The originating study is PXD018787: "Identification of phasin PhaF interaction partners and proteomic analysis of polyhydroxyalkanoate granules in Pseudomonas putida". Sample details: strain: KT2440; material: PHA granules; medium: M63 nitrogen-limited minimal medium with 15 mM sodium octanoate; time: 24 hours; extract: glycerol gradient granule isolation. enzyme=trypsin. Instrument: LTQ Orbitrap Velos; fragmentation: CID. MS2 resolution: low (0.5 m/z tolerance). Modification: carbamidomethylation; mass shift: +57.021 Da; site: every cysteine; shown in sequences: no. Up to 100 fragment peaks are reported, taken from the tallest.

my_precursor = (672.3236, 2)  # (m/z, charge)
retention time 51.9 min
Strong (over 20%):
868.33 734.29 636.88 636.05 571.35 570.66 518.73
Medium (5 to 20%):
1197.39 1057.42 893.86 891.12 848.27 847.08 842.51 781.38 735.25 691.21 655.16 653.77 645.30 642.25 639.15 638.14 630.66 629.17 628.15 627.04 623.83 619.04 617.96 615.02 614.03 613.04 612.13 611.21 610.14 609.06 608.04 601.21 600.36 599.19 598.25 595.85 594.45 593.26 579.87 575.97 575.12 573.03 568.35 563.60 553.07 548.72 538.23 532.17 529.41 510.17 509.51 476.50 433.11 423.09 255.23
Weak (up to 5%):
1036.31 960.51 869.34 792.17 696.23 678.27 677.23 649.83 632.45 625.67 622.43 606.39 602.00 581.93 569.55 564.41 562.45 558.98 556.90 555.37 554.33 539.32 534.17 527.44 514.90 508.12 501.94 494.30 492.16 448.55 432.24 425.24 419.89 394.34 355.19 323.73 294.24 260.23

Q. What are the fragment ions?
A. 260.23 [y2 +LK]; 423.09 [y3 +Y]; 538.23 [y4 +D]; 609.06 [y5 +A]; 781.38 [y7 +DG]; 868.33 [y8 +S]; 518.73 [y10^2 +PA]; 568.35 [y11^2 +V]; 678.27 [b7]; 1197.39 [b12]; 610.14 [y5 13C]; 869.34 [y8 13C]

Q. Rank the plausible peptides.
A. [Gln->pyro-Glu]-QPVPASDGADYLK [confident]

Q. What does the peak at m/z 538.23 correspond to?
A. Assignment for m/z 538.23: y4, i.e. the last 4 residues (DYLK), charge 1+.